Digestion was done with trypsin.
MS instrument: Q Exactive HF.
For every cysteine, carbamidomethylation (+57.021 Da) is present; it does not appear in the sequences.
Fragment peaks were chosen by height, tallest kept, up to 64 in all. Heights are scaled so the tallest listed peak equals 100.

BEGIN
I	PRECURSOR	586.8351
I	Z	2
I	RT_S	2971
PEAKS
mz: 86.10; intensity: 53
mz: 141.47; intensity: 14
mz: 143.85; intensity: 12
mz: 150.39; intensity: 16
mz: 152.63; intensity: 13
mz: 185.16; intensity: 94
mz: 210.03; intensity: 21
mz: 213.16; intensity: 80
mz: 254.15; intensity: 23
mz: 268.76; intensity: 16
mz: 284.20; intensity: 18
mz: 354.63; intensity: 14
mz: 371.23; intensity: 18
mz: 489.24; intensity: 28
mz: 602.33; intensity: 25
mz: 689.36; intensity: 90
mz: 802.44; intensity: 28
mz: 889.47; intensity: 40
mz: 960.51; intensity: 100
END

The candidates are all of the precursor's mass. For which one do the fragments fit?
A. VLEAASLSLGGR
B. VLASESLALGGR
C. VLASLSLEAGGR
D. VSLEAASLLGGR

Answer: C (VLASLSLEAGGR).

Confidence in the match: 0.99
Peak assignments:
immonium L/I	86.10
a2+	185.16
b2+	213.16
b3+	284.20
b4+	371.23
y5+	489.24
y6+	602.33
y7+	689.36
y8+	802.44
y9+	889.47
y10+	960.51